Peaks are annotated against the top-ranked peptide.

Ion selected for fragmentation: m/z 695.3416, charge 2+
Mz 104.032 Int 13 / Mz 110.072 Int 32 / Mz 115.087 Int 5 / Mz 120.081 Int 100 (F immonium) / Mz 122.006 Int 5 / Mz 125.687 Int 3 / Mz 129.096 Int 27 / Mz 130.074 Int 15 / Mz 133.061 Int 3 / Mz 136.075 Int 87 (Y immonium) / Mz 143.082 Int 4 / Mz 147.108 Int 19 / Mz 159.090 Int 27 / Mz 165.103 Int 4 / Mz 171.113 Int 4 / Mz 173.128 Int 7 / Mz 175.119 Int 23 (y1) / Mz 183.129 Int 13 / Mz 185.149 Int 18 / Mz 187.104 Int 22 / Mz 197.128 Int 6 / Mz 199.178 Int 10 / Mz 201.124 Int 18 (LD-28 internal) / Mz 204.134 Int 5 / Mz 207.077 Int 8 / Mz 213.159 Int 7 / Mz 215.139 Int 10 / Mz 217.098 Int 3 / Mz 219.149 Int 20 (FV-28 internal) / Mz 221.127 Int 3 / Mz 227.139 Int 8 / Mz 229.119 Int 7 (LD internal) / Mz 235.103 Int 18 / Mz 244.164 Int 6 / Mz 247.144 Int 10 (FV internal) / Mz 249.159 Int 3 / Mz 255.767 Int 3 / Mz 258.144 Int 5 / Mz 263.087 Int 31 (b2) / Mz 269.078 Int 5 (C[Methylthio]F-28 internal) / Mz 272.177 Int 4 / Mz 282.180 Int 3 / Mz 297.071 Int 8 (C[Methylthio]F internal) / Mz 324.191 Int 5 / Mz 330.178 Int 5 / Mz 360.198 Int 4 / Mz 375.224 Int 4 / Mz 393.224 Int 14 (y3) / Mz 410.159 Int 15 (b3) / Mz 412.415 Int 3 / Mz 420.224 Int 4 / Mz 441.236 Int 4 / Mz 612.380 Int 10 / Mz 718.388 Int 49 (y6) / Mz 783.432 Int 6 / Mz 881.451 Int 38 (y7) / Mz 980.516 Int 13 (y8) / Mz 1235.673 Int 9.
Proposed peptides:
  LC[Methylthio]FVYPLDFAR - 99%
Modified residues: methylthio (MMTS) blocking on C2
Chemical formula: C66H96N14O15S2
Intensity explained: 53%
Backbone bonds with an ion: 6 of 10
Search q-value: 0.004
Measured neutral mass: 1388.669 Da
Termini: one end was not made by the enzyme

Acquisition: The sample derives from Gallus gallus. Recorded for this sample: strain: specific-pathogen-free White Leghorn; material: spleen; time: 4 days post-infection. Peptides were produced with trypsin as the protease. MS instrument: Q Exactive.